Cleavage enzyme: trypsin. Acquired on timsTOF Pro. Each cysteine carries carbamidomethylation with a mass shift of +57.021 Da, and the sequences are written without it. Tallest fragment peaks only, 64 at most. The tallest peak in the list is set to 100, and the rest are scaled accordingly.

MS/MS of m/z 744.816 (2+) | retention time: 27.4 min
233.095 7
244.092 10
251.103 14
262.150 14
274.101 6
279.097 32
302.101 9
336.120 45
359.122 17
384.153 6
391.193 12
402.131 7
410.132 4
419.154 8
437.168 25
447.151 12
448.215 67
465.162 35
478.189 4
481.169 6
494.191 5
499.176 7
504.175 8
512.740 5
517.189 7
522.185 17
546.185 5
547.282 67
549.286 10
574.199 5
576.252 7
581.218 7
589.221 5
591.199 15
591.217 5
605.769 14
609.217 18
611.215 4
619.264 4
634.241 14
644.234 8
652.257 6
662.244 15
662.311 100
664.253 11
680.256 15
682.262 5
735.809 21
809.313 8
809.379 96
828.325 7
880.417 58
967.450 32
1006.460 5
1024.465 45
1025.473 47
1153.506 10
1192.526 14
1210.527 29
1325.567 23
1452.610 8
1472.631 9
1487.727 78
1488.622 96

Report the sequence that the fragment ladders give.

With a charge of 2+, the precursor at m/z 744.816 amounts to 1487.617 Da as a neutral molecule.

y fragments, read from the C-terminus, starting with one water and one proton (19.018):
y2 262.150: +243.132 = a gap that could be D + K, or R + S
y3 391.193: +129.043 = E
y4 448.215: +57.022 = G
y5 547.282: +99.067 = V
y6 662.311: +115.029 = D
y7 809.379: +147.068 = F
y8 880.417: +71.038 = A
y9 967.450: +87.033 = S
y10 1024.465: +57.015 = G
y11 1153.506: +129.041 = E
y12 1210.527: +57.021 = G
y13 1325.567: +115.040 = D
The gap from the last y ion to the whole peptide (MH+) is 163.06, which corresponds to Y

The b series is read from the N-terminus and starts from a proton (1.007):
b2 279.097: +278.090 = a gap that could be D + Y, or F + M, or M + M(+15.99)
b3 336.120: +57.023 = G
b4 465.162: +129.042 = E
b5 522.185: +57.023 = G
b6 609.217: +87.032 = S
b7 680.256: +71.039 = A

From these steps alone: YDGEGSAFDVGE{243.132}.

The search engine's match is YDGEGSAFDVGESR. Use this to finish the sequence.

SR weighs 243.133, for the gap of 243.132.
The whole peptide comes to 1487.616 Da, against 1487.617 measured.

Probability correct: 99%
Annotation: 262.150 y2 +SR; 391.193 y3 +E; 448.215 y4 +G; 547.282 y5 +V; 662.311 y6 +D; 809.379 y7 +F; 880.417 y8 +A; 967.450 y9 +S; 1024.465 y10 +G; 512.740 y10^2; 1153.506 y11 +E; 1210.527 y12 +G; 605.769 y12^2; 1325.567 y13 +D; 279.097 b2 +YD; 336.120 b3 +G; 465.162 b4 +E; 522.185 b5 +G; 609.217 b6 +S; 680.256 b7 +A; 1006.460 y10-H2O; 1192.526 y12-H2O; 447.151 b4-H2O; 504.175 b5-H2O; 591.199 b6-H2O; 662.244 b7-H2O; 809.313 b8-H2O; 251.103 a2; 437.168 a4; 494.191 a5; 581.218 a6; 652.257 a7; 735.809 precursor-H2O^2; 1488.622 precursor; 244.092 internal-GEG; 274.101 internal-EGS; 302.101 internal-DGE; 359.122 internal-DGEG; 1025.473 y10+i